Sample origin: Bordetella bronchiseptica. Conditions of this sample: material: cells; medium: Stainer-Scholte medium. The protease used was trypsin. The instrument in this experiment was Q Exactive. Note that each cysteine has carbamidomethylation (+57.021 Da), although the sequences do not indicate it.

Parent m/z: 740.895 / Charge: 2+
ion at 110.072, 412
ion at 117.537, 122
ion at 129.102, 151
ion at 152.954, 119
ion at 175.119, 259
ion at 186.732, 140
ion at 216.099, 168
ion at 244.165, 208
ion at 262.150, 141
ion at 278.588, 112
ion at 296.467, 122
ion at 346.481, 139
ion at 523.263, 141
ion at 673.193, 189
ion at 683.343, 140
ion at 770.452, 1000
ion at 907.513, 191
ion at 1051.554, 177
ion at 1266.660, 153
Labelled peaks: 175.119 y1 +R | 262.150 y2 +S | 770.452 y7 | 907.513 y8 +H | 1051.554 y10 +GS | 1266.660 y12 +NT | 216.099 internal TN | 110.072 imm H
Peptide: ITNTGSHPAQVISR (0.90)
Modified residues: none
Formula: C62H105N21O21
Protein: Protein ApaG (apaG, Q7WEL1)
Organism: Bordetella bronchiseptica
Observed mass: 1479.775 Da